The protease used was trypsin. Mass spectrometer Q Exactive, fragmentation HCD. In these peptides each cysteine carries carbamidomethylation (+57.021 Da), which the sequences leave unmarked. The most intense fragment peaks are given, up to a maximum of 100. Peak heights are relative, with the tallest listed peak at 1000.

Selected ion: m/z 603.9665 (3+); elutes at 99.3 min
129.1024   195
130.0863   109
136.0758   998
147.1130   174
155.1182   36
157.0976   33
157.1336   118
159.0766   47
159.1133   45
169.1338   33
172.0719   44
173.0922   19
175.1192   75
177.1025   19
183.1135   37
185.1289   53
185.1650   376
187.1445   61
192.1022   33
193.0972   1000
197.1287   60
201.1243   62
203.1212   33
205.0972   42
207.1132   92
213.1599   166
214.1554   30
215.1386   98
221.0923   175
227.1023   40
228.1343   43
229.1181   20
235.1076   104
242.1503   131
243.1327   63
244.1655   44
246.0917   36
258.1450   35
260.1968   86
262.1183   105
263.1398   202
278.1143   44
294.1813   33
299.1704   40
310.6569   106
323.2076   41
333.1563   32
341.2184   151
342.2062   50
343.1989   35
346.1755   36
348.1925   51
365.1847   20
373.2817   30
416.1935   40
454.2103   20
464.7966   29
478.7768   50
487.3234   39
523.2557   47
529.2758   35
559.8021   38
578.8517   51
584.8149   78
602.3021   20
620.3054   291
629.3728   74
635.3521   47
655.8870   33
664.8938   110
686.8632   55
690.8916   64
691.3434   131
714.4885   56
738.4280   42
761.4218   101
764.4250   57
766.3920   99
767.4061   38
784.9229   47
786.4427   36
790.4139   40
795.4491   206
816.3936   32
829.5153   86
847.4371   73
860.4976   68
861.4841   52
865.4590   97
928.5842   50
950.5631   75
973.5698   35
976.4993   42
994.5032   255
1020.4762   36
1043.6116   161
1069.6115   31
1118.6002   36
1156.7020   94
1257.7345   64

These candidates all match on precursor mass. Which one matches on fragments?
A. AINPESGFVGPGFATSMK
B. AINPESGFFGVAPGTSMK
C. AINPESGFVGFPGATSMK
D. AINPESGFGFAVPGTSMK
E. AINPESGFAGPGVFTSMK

AINPESGFFGVAPGTSMK, candidate B.

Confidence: 99%
Peak assignments: y1-H2O = 129.1024 | y1-NH3 = 130.0863 | y1 = 147.1130 | a2 = 157.1336 | b2 = 185.1289 | b3 = 299.1704 | y6++ = 310.6569 | y7++ = 346.1755 | y3 = 365.1847 | y5 = 523.2557 | y6-H2O = 602.3021 | y6 = 620.3054 | y7 = 691.3434 | y8 = 790.4139 | b8 = 816.3936 | y9 = 847.4371 | y10-H2O = 976.4993 | y10 = 994.5032 | b10 = 1020.4762